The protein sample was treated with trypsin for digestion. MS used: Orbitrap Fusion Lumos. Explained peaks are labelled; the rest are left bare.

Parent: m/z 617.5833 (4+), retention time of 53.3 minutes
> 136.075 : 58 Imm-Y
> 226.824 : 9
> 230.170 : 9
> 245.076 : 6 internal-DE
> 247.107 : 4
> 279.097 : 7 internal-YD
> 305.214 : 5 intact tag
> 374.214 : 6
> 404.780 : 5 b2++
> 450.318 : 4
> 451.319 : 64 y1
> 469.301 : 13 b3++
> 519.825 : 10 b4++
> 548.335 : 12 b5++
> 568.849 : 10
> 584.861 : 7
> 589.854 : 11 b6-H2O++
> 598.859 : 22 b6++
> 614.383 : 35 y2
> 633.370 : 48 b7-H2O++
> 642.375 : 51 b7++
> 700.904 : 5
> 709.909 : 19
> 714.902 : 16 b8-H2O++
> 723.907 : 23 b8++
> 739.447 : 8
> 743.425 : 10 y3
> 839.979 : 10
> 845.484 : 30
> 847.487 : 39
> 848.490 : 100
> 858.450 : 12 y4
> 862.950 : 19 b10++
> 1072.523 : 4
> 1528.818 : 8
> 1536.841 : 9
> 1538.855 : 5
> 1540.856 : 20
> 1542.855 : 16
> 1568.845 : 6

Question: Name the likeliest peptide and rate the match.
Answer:
* [+304.2071]-K[+304.2071]AETGTSYYDEYK[+304.2071], 99%

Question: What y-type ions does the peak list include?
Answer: y1, y2, y3 and y4.